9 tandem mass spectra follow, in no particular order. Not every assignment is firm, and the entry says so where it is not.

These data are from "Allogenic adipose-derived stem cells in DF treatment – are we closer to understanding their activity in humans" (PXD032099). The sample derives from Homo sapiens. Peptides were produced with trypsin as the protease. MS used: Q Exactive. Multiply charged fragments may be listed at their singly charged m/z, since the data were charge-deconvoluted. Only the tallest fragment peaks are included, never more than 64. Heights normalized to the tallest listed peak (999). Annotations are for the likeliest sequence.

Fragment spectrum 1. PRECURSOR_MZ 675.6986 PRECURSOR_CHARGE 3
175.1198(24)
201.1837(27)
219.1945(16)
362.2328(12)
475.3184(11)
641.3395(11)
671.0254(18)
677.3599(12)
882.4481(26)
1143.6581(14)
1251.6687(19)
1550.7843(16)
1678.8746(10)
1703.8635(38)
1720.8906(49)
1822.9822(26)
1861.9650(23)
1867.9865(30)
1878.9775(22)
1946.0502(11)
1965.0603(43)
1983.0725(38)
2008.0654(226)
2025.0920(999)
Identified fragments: 175.1198 is y1 +R, 641.3395 is y7, 882.4481 is y10 +P(ox)GA, 1251.6687 is y13 +RGR, 1550.7843 is y16 +P(ox)GE, 362.2328 is b1 +(itraq8)-G, 475.3184 is b2 +L, 1143.6581 is b8, 2025.0920 is precursor
Putative IDs:
#1 (itraq8)-GLP(ox)GERGRP(ox)GAP(ox)GPAGAR (confidence 35%)
#2 other (confidence 65%)

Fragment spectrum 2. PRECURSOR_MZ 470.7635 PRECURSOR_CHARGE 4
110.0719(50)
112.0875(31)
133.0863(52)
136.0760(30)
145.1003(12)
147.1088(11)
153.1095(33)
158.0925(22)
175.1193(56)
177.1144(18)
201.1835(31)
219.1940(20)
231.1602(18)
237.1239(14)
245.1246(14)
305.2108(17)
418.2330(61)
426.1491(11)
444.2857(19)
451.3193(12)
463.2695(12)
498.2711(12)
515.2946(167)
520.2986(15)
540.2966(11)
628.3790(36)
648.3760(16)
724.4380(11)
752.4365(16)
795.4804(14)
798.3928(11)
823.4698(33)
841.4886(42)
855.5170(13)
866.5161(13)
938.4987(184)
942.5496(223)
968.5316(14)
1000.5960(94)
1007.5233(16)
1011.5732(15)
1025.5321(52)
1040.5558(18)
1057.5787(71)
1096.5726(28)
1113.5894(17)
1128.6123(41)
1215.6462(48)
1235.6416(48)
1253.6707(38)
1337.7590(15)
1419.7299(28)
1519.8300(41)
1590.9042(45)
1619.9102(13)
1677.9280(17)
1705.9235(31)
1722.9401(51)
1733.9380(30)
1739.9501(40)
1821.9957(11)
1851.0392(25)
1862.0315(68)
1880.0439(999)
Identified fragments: 175.1193 is y1 +R, 515.2946 is y5, 628.3790 is y6 +L, 855.5170 is y8 +AR, 942.5496 is y9 +S, 1057.5787 is y10 +N(deam), 1128.6123 is y11 +A, 1215.6462 is y12 +S, 1419.7299 is y14 +GF, 231.1602 is b1 2+ +(itraq8)-R, 752.4365 is b4 +GFS, 823.4698 is b5 +A, 938.4987 is b6 +N(deam), 1025.5321 is b7 +S, 1096.5726 is b8 +A, 1519.8300 is b12, 1705.9235 is b14 +VS, 158.0925 is y1-NH3, 245.1246 is y2-NH3, 498.2711 is y5-NH3, 463.2695 is y9-NH3 2+, 1040.5558 is y10-NH3, 648.3760 is b3-NH3, 1007.5233 is b7-H2O, 1235.6416 is b9-NH3, 724.4380 is a4, 795.4804 is a5, 1677.9280 is a14, 1880.0439 is precursor, 112.0875 is imm R-NH3, 305.2108 is intact tag
Putative IDs:
#1 (itraq8)-RGFSAN(deam)SARLPGVSR (confidence 99%)
Modified residues: an iTRAQ 8-plex tag on the N-terminus and deamidation on N6
Chemical formula: C73[13C]7H134N27[15N]O24
Calculated mass: 1879.0331 Da
Error: -4.4 ppm
Bonds covered: 11 of 14

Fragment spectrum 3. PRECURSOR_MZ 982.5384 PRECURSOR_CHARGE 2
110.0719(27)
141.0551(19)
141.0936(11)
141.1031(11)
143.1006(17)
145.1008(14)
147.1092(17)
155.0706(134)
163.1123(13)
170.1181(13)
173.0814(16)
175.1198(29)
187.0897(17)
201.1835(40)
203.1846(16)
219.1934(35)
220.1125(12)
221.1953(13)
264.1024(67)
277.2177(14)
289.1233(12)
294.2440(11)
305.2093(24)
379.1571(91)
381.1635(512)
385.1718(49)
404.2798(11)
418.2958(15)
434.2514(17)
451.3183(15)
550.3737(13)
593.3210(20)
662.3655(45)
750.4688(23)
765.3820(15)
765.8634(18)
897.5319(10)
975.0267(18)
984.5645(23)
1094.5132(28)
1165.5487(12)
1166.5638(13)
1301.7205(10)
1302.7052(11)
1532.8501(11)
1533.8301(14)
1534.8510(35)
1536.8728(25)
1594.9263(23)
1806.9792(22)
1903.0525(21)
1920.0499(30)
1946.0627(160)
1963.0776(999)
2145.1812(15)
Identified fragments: 175.1198 is y1 +R, 1301.7205 is y11, 434.2514 is b1 +(itraq8)-E, 662.3655 is b3 +LD, 1963.0776 is precursor
Putative IDs:
#1 (itraq8)-ELDESLQVAERLTR at M+1 (confidence 45%)
#2 other (confidence 55%)

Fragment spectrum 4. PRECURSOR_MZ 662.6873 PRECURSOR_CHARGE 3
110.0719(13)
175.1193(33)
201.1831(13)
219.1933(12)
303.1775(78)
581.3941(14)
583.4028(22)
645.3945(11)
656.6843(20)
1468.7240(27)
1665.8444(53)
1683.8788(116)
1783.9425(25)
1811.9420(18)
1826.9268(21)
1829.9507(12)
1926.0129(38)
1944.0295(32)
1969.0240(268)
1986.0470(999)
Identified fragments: 175.1193 is y1 +R, 303.1775 is y3 +GA, 1468.7240 is y16, 1683.8788 is b15, 1811.9420 is b17 +GA, 1783.9425 is a17, 656.6843 is precursor-H2O 3+, 1986.0470 is precursor
Putative IDs:
#1 (itraq8)-GRP(ox)GLP(ox)GAAGARGNDGAR (confidence 30%)
#2 other (confidence 70%)

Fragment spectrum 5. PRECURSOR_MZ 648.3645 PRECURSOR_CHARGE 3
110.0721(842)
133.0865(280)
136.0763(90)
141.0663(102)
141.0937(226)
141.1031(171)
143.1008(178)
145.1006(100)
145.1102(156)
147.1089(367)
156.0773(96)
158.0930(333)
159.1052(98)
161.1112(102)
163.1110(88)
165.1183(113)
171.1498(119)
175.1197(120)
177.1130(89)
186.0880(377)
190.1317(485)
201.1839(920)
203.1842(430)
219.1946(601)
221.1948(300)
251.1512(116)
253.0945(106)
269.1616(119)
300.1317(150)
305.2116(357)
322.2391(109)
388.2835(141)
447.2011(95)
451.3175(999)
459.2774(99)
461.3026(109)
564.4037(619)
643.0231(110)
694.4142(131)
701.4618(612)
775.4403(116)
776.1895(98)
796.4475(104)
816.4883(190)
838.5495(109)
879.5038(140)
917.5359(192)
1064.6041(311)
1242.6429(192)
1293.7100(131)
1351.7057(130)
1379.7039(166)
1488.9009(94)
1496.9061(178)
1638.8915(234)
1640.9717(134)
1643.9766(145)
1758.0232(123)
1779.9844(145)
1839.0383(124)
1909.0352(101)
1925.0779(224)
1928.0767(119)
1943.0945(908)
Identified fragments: 451.3175 is y1 +K(itraq8), 564.4037 is y2 +L, 701.4618 is y3 +H, 816.4883 is y4 +D, 917.5359 is y5 +T, 459.2774 is y5 2+, 1064.6041 is y6 +F, 1496.9061 is y7 +K(itraq8), 1643.9766 is y8 +F, 1758.0232 is y9 +N, 186.0880 is b2 +NA, 300.1317 is b3 +N, 447.2011 is b4 +F, 879.5038 is b5 +K(itraq8), 1242.6429 is b8 +FTD, 1379.7039 is b9 +H, 158.0930 is a2, 1351.7057 is a9, 1943.0945 is precursor, 796.4475 is int. K(itraq8)FTD, 110.0721 is imm H, 305.2116 is intact tag
Putative IDs:
#1 NANFK(itraq8)FTDHLK(itraq8) (confidence 99%)
Modified residues: an iTRAQ 8-plex tag on K5 and an iTRAQ 8-plex tag on K11
Chemical formula: C75[13C]14H139N23[15N]2O23
Calculated mass: 1942.0886 Da
Error: -8.7 ppm
Bonds covered: 9 of 10
Protein: Haptoglobin (HP, P00738)

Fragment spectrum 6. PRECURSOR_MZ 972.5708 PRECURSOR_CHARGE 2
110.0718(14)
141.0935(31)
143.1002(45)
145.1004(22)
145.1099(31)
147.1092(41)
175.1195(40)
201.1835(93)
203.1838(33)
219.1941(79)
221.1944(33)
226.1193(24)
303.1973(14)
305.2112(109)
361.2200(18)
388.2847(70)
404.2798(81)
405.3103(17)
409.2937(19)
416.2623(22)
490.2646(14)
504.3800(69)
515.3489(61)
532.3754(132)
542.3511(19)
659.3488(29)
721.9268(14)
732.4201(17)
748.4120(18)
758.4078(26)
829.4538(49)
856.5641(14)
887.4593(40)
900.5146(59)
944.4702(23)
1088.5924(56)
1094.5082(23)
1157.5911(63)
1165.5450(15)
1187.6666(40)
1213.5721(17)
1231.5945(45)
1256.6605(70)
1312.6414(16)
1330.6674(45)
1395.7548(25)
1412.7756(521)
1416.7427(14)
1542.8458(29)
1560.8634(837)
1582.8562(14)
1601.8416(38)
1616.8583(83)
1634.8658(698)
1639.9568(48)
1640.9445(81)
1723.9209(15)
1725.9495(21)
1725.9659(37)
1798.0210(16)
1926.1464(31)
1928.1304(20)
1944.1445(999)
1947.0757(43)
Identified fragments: 175.1195 is y1 +R, 361.2200 is y3 +VS, 490.2646 is y4 +E, 900.5146 is y8, 1088.5924 is y10 +ST, 1187.6666 is y11 +V, 1412.7756 is y13 +PQ, 532.3754 is b2 +(itraq8)-KV, 856.5641 is b5 +PQV, 1395.7548 is y13-NH3, 515.3489 is b2-NH3, 405.3103 is a1, 504.3800 is a2, 1944.1445 is precursor, 305.2112 is intact tag
Putative IDs:
#1 (itraq8)-KVPQVSTPTLVEVSR (confidence 85%)
#2 other (confidence 15%)
Modified residues: an iTRAQ 8-plex tag on the N-terminus
Chemical formula: C79[13C]7H150N23[15N]O26
Calculated mass: 1943.1358 Da
Error: -4.5 ppm
Bonds covered: 7 of 14

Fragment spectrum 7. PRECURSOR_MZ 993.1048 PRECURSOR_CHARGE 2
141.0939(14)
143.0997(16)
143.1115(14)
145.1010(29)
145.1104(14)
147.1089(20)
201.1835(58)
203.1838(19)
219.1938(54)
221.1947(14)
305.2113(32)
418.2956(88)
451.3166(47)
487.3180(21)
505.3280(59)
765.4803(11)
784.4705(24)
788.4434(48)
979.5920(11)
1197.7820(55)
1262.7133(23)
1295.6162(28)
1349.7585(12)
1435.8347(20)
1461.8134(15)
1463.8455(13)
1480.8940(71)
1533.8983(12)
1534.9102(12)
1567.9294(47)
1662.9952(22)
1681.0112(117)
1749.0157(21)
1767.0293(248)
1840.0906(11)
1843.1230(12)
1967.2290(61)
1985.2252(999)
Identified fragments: 451.3166 is y1 +K(itraq8), 765.4803 is y4 +TNV, 1197.7820 is y5 +K(itraq8), 1480.8940 is y8 +PAD, 1567.9294 is y9 +S, 784.4705 is y9 2+, 418.2956 is b1 +(itraq8)-L, 505.3280 is b2 +S, 788.4434 is b5 +PAD, 1435.8347 is b8 +K(itraq8)TN, 1534.9102 is b9 +V, 1463.8455 is y8-NH3, 487.3180 is b2-H2O, 1985.2252 is precursor, 305.2113 is intact tag
Putative IDs:
#1 (itraq8)-LSPADK(itraq8)TNVK(itraq8) (confidence 99%)
Modified residues: an iTRAQ 8-plex tag on the N-terminus, an iTRAQ 8-plex tag on K6 and an iTRAQ 8-plex tag on K10
Chemical formula: C67[13C]21H153N22[15N]3O25
Calculated mass: 1984.2085 Da
Error: -6.8 ppm
Bonds covered: 6 of 9
Protein: Hemoglobin subunit alpha (HBA1, P69905)

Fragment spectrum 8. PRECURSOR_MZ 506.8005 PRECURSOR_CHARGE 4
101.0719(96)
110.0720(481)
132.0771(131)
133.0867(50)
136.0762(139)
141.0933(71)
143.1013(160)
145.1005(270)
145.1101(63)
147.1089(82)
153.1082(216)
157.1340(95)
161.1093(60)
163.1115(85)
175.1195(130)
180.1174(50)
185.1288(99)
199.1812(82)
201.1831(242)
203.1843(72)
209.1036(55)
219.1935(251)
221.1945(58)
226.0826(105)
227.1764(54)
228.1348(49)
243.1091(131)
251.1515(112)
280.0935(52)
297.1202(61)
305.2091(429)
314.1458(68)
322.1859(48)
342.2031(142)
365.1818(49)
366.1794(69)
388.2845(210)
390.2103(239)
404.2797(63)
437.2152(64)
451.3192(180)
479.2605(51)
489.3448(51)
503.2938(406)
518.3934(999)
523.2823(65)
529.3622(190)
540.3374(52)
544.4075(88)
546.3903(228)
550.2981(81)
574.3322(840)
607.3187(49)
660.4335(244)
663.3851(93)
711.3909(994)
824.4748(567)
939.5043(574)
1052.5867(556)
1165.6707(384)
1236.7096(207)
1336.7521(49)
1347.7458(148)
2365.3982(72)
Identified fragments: 175.1195 is y1 +R, 390.2103 is y4 +GSA, 503.2938 is y5 +L, 574.3322 is y6 +A, 711.3909 is y7 +H, 824.4748 is y8 +L, 939.5043 is y9 +D, 1052.5867 is y10 +L, 1165.6707 is y11 +L, 1236.7096 is y12 +A, 546.3903 is b2 +(itraq8)-KL, 660.4335 is b3 +N, 1347.7458 is y13-NH3, 529.3622 is b2-NH3, 518.3934 is a2, 157.1340 is int. AL-CO, 185.1288 is int. AL, 199.1812 is int. LL-CO, 209.1036 is int. HA, 227.1764 is int. LL, 228.1348 is int. LN, 243.1091 is int. NQ, 251.1515 is int. LH, 314.1458 is int. NQA, 322.1859 is int. LHA, 342.2031 is int. LLD, 366.1794 is int. DLH, 437.2152 is int. DLHA, 479.2605 is int. LDLH, 101.0719 is imm Q, 110.0720 is imm H
Putative IDs:
#1 (itraq8)-KLNQALLDLHALGSAR (confidence 90%)
#2 K(itraq8)LNQALLDLHALGSAR (confidence 5%)
Modified residues: an iTRAQ 8-plex tag on the N-terminus
Chemical formula: C82[13C]7H154N27[15N]O25
Calculated mass: 2023.1845 Da
Error: -5.7 ppm
Bonds covered: 12 of 15
Protein: Ferritin light chain (FTL, P02792)

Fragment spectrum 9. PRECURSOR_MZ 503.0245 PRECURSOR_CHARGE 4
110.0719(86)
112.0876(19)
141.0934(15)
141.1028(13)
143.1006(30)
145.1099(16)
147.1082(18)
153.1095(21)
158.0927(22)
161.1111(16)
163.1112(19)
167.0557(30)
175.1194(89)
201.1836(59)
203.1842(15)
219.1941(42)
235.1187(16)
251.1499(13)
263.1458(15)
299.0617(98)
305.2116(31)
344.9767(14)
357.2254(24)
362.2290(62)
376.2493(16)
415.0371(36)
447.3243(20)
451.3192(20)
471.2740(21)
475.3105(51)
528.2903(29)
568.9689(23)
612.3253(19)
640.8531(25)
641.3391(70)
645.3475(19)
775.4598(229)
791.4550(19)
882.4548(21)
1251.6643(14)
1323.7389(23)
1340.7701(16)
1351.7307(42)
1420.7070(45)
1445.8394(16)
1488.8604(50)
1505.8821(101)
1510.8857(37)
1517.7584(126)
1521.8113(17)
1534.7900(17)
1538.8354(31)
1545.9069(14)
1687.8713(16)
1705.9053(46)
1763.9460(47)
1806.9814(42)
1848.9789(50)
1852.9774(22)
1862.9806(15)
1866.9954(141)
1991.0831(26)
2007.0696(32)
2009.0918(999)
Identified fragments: 175.1194 is y1 +R, 471.2740 is y5, 528.2903 is y6 +G, 641.3391 is y7 +P(ox), 882.4548 is y10 +P(ox)GA, 1251.6643 is y13 +RGR, 1534.7900 is y16 +PGE, 362.2290 is b1 +(itraq8)-G, 475.3105 is b2 +L, 1538.8354 is b13, 1763.9460 is b16 +PAG, 612.3253 is b17 3+ +A, 158.0927 is y1-NH3, 1420.7070 is y15-NH3, 1517.7584 is y16-NH3, 640.8531 is b10-NH3 2+, 1351.7307 is b11-NH3, 1521.8113 is b13-NH3, 447.3243 is a2, 2009.0918 is precursor, 112.0876 is imm R-NH3, 305.2116 is intact tag
Putative IDs:
#1 (itraq8)-GLPGERGRP(ox)GAP(ox)GPAGAR (confidence 70%)
#2 other (confidence 30%)